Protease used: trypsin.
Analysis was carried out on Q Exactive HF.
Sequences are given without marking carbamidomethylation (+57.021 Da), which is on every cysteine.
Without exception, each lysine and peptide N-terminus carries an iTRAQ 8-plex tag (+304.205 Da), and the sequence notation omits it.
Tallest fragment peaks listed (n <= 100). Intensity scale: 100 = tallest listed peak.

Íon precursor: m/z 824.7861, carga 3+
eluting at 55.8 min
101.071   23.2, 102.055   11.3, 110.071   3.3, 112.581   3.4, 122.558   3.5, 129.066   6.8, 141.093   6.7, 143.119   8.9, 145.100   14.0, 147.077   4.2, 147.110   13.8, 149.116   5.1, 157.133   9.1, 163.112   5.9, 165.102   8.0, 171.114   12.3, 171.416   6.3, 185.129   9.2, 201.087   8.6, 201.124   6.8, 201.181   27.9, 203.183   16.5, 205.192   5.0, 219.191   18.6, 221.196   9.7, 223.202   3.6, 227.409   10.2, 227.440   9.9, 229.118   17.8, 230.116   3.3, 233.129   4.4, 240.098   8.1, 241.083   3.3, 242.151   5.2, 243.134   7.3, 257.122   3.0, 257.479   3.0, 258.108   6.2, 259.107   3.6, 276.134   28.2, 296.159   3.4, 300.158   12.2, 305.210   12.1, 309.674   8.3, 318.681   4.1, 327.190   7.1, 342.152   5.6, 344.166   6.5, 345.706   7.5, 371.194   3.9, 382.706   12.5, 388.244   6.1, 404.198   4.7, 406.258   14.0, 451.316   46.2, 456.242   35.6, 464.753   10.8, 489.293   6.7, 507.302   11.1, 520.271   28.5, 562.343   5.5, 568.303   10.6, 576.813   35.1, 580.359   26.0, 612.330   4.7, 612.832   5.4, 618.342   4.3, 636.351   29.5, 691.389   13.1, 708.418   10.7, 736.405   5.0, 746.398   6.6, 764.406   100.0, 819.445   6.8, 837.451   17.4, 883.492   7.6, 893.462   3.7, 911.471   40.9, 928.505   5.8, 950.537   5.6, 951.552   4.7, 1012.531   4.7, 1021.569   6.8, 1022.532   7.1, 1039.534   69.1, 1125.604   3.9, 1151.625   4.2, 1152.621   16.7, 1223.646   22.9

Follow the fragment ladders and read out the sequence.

Precursor: m/z 824.7861; charge: 3+; neutral mass: 2471.336 Da.

y series from the C-terminal end, starting value H2O + H+ (19.018):
y1 451.316: +432.298 = K(+304.21)
y2 580.359: +129.043 = E
y3 708.418: +128.059 = Q
y4 837.451: +129.033 = E
y5 950.537: +113.086 = L/I
y6 1021.569: +71.032 = A
The whole peptide (MH+) lies 1450.77 above the last y ion, matching an open gap

b ions: N-terminus first, starting mass one proton (1.007):
b1 406.258: +405.251 = T with the terminal +304.21
b2 507.302: +101.044 = T
b3 636.351: +129.049 = E
b4 764.406: +128.055 = Q
b5 911.471: +147.065 = F
b6 1039.534: +128.063 = Q
b7 1152.621: +113.087 = L/I
b8 1223.646: +71.025 = A

Given the precursor mass, the b ion at 1223.646 and the y ion at 1021.569 break bonds that are 228.14 apart: an open gap

Reading, N- to C-terminus: TTEQFQLA[228.14 Da]ALEQEK (unresolved stretches are given as masses). L = Leu or Ile.

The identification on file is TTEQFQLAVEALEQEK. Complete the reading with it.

228.14: VE, 228.111 by calculation
Calculated mass 2471.337 Da; observed 2471.336 Da.

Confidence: 99%
Labelled peaks:
  451.316 y1
  580.359 y2
  708.418 y3
  837.451 y4
  950.537 y5
  1021.569 y6
  406.258 b1
  507.302 b2
  636.351 b3
  764.406 b4
  911.471 b5
  1039.534 b6
  1152.621 b7
  1223.646 b8
  562.343 y2-H2O
  691.389 y3-NH3
  345.706 y3-H2O^2
  819.445 y4-H2O
  489.293 b2-H2O
  618.342 b3-H2O
  746.398 b4-H2O
  893.462 b5-H2O
  736.405 a4
  143.119 internal AV-CO
  157.133 internal LA-CO
  171.114 internal AV
  185.129 internal LA
  201.087 internal EA
  201.124 internal VE-CO
  229.118 internal VE
  240.098 internal EQ-H2O
  243.134 internal LE
  258.108 internal EQ
  276.134 internal QF
  371.194 internal LEQ
  101.071 immonium Q
  102.055 immonium E
  305.210 cleaved tag